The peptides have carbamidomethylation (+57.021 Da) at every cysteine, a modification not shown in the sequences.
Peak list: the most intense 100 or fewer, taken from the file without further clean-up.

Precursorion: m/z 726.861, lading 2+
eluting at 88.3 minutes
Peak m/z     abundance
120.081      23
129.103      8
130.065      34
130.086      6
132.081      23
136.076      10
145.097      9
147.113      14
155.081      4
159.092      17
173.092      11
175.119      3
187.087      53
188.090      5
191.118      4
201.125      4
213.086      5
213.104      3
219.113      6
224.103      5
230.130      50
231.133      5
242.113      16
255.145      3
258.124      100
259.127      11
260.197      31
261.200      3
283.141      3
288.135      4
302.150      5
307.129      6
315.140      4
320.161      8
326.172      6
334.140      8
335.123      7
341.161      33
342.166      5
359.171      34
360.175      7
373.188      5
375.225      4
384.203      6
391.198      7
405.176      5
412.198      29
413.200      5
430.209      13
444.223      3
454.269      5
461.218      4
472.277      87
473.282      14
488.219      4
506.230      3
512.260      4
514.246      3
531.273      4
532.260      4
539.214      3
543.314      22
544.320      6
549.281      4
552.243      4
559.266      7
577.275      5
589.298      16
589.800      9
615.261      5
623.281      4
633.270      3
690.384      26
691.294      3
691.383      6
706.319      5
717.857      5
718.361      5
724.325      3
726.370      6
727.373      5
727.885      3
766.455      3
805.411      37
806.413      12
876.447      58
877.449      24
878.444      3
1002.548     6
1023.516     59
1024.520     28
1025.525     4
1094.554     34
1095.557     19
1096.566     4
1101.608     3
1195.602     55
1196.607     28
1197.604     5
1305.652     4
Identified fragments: 147.113 y1 +K; 260.197 y2 +L; 375.225 y3 +D; 472.277 y4 +P; 543.314 y5 +A; 690.384 y6 +F; 805.411 y7 +D; 876.447 y8 +A; 1023.516 y9 +F; 512.260 y9^2; 1094.554 y10 +A; 1195.602 y11 +T; 258.124 b2 +AW; 359.171 b3 +T; 430.209 b4 +A; 577.275 b5 +F; 129.103 y1-H2O; 130.086 y1-NH3; 454.269 y4-H2O; 589.298 y11-H2O^2; 341.161 b3-H2O; 412.198 b4-H2O; 559.266 b5-H2O; 230.130 a2; 549.281 a5; 717.857 parent-H2O^2; 145.097 TA-CO internal; 155.081 TA-H2O internal; 173.092 TA internal; 191.118 AF-CO internal; 213.086 PD internal; 219.113 AF internal; 288.135 WT internal; 302.150 TAF-H2O internal; 320.161 TAF internal; 326.172 PDL internal; 334.140 FAD internal; 391.198 TAFA internal; 405.176 AFAD internal; 120.081 imm F; 159.092 imm W; 231.133 a2 isotope; 259.127 b2 isotope; 261.200 y2 isotope; 342.166 b3-H2O isotope; 360.175 b3 isotope; 413.200 b4-H2O isotope; 473.282 y4 isotope; 544.320 y5 isotope; 589.800 y11-H2O^2 isotope; 691.383 y6 isotope; 718.361 parent-H2O^2 isotope; 806.413 y7 isotope; 877.449 y8 isotope; 878.444 y8 2nd isotope; 1024.520 y9 isotope; 1025.525 y9 2nd isotope; 1095.557 y10 isotope; 1096.566 y10 2nd isotope; 1196.607 y11 isotope; 1197.604 y11 2nd isotope
First choice: AWTAFADFAPDLK
ID confidence: secure, 99%
Next best: nothing close
Modified residues: none; Share of listed intensity explained: 79%; Species: Pristionchus pacificus; Residues whose order the peaks leave open: A1-W2

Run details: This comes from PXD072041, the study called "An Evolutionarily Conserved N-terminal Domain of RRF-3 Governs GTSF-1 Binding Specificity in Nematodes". The study's record names Caenorhabditis briggsae and Pristionchus pacificus. Conditions of this sample: material: whole animals (gravid adults); genotype: wild type; treatment: IgG control (rabbit IgG); time: adult; extract: immunoprecipitation. Protease for the digest: trypsin. The peptide ions were fragmented by HCD; the mass spectrometer was Q Exactive Plus.